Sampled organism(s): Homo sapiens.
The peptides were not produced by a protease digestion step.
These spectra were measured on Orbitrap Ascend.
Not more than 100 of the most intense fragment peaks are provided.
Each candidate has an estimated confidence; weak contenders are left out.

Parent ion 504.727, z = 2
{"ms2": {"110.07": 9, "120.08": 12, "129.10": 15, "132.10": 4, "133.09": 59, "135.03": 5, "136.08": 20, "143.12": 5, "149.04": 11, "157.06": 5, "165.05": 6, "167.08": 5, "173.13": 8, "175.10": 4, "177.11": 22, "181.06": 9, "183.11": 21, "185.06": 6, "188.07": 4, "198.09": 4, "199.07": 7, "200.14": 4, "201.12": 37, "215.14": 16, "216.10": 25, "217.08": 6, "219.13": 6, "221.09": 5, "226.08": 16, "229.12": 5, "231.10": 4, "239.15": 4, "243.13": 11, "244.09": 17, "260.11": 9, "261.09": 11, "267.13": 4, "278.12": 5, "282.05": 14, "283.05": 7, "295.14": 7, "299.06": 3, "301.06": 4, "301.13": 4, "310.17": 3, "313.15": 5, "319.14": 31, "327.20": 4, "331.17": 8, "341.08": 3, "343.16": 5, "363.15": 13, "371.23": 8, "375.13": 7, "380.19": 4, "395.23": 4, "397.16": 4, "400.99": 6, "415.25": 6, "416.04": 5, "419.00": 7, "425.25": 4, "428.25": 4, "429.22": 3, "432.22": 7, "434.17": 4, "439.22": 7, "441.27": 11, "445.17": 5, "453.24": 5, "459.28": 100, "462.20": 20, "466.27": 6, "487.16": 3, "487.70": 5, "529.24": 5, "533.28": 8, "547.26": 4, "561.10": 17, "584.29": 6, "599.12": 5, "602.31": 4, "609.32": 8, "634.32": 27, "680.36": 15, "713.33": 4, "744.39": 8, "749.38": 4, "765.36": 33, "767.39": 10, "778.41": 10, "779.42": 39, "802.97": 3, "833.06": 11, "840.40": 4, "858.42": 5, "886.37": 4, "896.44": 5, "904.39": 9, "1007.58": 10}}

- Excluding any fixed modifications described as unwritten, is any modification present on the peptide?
  Nope.

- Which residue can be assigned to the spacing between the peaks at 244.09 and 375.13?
  The peaks are 131.04 apart, matching methionine (M) with residue mass 131.04.

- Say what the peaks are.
  immonium H 110.07, immonium Y 136.08, a2+ 216.10, b2-H2O+ 226.08, b2+ 244.09, y2-H2O+ 301.13, y2+ 319.14, b3+ 375.13, y3+ 432.22, y4+ 533.28, y5+ 634.32, y6+ 765.36

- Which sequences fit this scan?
  NEMTTIHY - very high

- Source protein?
  RNA helicase aquarius (AQR, O60306), residues 324 to 331.

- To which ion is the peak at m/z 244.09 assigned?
  It is b2+ at m/z 244.09: the first 2 residues (NE), charge 1+.

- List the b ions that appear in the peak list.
  b2 and b3.